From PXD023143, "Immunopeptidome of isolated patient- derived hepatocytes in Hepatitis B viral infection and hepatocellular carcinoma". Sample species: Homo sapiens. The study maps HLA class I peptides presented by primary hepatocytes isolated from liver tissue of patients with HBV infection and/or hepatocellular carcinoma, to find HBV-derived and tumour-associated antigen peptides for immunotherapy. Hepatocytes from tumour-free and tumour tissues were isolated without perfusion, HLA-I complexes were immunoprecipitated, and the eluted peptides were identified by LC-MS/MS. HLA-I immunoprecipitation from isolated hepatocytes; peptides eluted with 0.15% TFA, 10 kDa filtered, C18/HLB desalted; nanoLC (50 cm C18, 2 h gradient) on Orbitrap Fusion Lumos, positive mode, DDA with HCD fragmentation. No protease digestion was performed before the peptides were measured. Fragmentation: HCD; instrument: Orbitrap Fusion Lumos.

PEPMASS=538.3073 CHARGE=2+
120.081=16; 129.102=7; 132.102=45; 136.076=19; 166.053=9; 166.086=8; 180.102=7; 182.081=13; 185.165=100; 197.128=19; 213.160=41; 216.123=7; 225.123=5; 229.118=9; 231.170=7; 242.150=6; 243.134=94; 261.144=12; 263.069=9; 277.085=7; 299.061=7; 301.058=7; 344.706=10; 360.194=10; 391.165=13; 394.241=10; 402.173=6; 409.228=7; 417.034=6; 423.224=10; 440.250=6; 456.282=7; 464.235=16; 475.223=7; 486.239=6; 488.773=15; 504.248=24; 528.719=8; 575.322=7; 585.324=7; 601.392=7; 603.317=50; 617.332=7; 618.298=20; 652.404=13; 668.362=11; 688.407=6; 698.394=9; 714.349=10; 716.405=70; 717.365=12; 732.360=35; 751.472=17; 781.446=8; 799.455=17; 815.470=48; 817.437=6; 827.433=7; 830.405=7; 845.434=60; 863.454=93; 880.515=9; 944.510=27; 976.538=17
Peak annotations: 132.10 (y1 +L) | 261.14 (y2 +E) | 601.39 (y5 +KLV) | 863.45 (y7 +M(+15.99)D) | 976.54 (y8 +L) | 488.77 (y8++) | 213.16 (b2 +VL) | 360.19 (b3 +M(+15.99)) | 475.22 (b4 +D) | 603.32 (b5 +K) | 716.41 (b6 +L) | 815.47 (b7 +V) | 944.51 (b8 +E) | 243.13 (y2-H2O) | 799.46 (y7-CH4SO) | 423.22 (y7-H2O++) | 652.40 (b6-CH4SO) | 698.39 (b6-H2O) | 751.47 (b7-CH4SO) | 880.52 (b8-CH4SO) | 185.17 (a2) | 575.32 (a5) | 688.41 (a6) | 229.12 (internal VE) | 263.07 (internal M(+15.99)D) | 391.17 (internal M(+15.99)DK) | 456.28 (internal DKLV) | 504.25 (internal LM(+15.99)DK)
Proposed peptide: VLM(+15.99)DKLVEL, 99%
PTMs: oxidation on M3; Elemental formula: C48H86N10O15S; Monoisotopic mass: 1074.5995 Da; Cleavages seen: 8 of 8; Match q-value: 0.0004; From protein: Apolipoprotein B-100 (APOB, P04114); Order taken from the database: none